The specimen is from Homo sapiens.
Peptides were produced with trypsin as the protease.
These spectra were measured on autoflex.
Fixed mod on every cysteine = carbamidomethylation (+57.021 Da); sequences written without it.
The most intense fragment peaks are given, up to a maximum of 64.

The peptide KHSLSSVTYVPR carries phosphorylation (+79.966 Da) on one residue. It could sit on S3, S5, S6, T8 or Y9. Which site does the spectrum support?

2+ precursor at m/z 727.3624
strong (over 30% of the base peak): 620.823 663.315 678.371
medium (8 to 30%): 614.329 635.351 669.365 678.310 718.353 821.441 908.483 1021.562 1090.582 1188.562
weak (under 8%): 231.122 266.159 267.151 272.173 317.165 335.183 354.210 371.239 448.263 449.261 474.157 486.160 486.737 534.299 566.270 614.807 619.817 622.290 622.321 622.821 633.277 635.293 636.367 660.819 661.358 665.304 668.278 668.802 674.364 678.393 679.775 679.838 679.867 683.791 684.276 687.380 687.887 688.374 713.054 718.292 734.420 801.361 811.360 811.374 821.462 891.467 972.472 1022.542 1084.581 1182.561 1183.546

The site is S3: KHS(+79.97)LSSVTYVPR. Take y8+ at 908.483 and y9+ at 1021.562: this evidence fits S3 and not S5. y7+ at 821.441, y8+ at 908.483 and y9+ at 1021.562 can be matched with the modification on S3, but not with it on S6. Putting the modification on S3 matches y5+ at 635.351, y8+ at 908.483 and y9+ at 1021.562; putting it on T8 does not.

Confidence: 99%
Peak identities: b2+ (266.16); y2+ (272.17); b3-H3PO4+ (335.18); y3-NH3+ (354.21); y3+ (371.24); b4-H3PO4+ (448.26); y4+ (534.30); y11-H3PO4++ (614.33); b6-H3PO4+ (622.32); b5+ (633.28); y5+ (635.35); y11++ (663.32); parent-H3PO4++ (678.37); parent-H2O++ (718.35); y6+ (734.42); b7-H2O+ (801.36); y7+ (821.44); y8-NH3+ (891.47); y8+ (908.48); y9+ (1021.56); b10-H3PO4+ (1084.58); y10-H3PO4+ (1090.58); b10+ (1182.56); y10+ (1188.56)